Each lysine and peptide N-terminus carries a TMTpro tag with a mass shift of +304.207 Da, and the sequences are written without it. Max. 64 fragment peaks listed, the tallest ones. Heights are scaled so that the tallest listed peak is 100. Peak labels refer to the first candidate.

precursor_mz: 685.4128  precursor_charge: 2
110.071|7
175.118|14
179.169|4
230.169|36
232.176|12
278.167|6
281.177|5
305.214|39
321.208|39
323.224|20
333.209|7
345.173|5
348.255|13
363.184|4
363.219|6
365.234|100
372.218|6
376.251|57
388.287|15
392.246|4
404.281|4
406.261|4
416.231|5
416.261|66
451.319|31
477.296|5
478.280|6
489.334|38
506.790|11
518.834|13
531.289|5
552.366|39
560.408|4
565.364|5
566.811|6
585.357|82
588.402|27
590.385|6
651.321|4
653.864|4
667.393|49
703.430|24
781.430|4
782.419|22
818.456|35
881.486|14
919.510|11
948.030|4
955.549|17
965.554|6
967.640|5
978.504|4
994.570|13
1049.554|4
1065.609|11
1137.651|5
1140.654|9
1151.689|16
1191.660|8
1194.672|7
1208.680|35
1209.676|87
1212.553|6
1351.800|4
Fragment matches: 451.319 [y1 +K]; 552.366 [y2 +T]; 667.393 [y3 +D]; 782.419 [y4 +D]; 881.486 [y5 +V]; 994.570 [y6 +L]; 376.251 [b1 +A]; 489.334 [b2 +L]; 588.402 [b3 +V]; 703.430 [b4 +D]; 818.456 [b5 +D]; 919.510 [b6 +T]; 348.255 [a1]; 560.408 [a3]; 305.214 [whole tag]
Call: ALVDDTK
Assignment confidence: confident
Modified residues: only the fixed ones; Precursor mass error: +0.1 ppm; Intensity explained: 36%; Bonds covered: 6 of 6; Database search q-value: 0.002; Source protein: Oncostatin-M-specific receptor subunit beta (Osmr, O70458); Residues: 115-121; Taxon: Mus musculus

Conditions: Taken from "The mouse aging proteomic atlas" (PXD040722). Organism: Mus musculus. Conditions of this sample: strain: C57BL/6J; genotype: wild type; mixed in run: ages 6, 15, 24 and 30 months. The protein sample was treated with trypsin for digestion. The mass spectrometer was Orbitrap Fusion Lumos.